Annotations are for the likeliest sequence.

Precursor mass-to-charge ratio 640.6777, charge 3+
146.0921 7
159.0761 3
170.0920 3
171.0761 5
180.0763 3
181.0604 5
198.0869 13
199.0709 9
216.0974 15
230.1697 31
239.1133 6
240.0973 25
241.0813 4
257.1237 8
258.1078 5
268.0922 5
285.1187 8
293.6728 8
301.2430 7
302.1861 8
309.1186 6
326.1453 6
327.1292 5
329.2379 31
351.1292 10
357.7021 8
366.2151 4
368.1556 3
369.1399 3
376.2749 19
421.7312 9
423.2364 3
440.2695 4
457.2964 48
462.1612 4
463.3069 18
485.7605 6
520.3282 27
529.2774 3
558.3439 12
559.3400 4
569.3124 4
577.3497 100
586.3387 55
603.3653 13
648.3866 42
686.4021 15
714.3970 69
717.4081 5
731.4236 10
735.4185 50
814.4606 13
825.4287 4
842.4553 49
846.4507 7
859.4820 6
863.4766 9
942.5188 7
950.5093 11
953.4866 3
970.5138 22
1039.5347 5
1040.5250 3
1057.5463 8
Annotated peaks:
577.3497 → y4
714.3970 → b4
586.3387 → b3
735.4185 → y6
842.4553 → b5
457.2964 → b2
648.3866 → y5
329.2379 → b1
230.1697 → tag ion
520.3282 → y3
240.0973 → internal QE-H2O
970.5138 → b6
376.2749 → y1
463.3069 → y2
216.0974 → internal QS
686.4021 → a4
814.4606 → a5
198.0869 → internal QS-H2O
558.3439 → a3
950.5093 → y8
863.4766 → y7
257.1237 → internal QQ
1057.5463 → b7
301.2430 → a1
942.5188 → a6
846.4507 → y7-NH3
1039.5347 → b7-H2O
258.1078 → internal QE
717.4081 → y6-H2O
825.4287 → b5-NH3
569.3124 → b3-NH3
440.2695 → b2-NH3
559.3400 → y4-H2O
159.0761 → internal SA
953.4866 → b6-NH3
423.2364 → y7-H2O^2+
1040.5250 → b7-NH3
Best hit: [TMT6plex]-VQEQQQSQSAGGSK[TMT6plex] (confidence 0.99)
Mass error: -0.1 ppm; Bonds covered: 13 of 13; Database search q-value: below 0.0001; Protein: LD38046p (Ipod, Q9W2X1); Residues: 291-304; Protein's organism: Drosophila melanogaster; Neutral mass: 1919.011 Da; Residues the ladder does not order: none

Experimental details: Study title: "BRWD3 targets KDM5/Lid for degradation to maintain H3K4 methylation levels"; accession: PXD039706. In terms of species, the sample is from Drosophila melanogaster. Conditions of this sample: material: embryos; time: 18-24 h after egg laying; extract: anti-HA immunoprecipitation; mixed conditions: BRWD3-HA IP and Oregon-R control IP, 3 replicates each. Digestion protease: trypsin. Note that the data were acquired on Orbitrap Fusion with HCD fragmentation.